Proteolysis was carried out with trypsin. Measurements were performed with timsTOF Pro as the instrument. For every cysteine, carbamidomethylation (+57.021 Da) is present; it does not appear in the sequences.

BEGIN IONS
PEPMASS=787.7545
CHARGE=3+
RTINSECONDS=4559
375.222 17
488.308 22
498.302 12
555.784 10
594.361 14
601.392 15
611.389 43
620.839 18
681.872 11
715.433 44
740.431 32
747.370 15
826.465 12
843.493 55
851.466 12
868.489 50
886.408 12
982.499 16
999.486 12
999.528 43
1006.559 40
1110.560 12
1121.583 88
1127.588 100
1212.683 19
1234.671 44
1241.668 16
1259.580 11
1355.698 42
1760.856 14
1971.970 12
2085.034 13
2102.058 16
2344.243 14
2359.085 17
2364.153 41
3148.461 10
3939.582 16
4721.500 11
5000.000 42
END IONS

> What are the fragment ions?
[(375.22, "y3+ +DIK"), (488.31, "y4+ +L"), (601.39, "y5+ +L"), (715.43, "y6+ +N"), (843.49, "y7+ +Q"), (1006.56, "y8+ +Y"), (1121.58, "y9+ +D"), (1234.67, "y10+ +I"), (681.87, "y11++ +Q"), (498.30, "b4+"), (611.39, "b5+ +I"), (740.43, "b6+ +E"), (868.49, "b7+ +Q"), (999.53, "b8+ +M"), (1127.59, "b9+ +Q"), (620.84, "b10++ +I"), (1355.70, "b11+ +D"), (1760.86, "b14+ +YQN"), (2102.06, "b17+ +LLD"), (826.47, "y7-NH3+"), (594.36, "b5-NH3+"), (851.47, "b7-NH3+"), (982.50, "b8-NH3+"), (1110.56, "b9-NH3+"), (555.78, "b9-NH3++"), (2085.03, "b17-NH3+")]

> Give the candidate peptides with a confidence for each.
LKQQIEQMQIDYQNLLDIK
Probability: 99%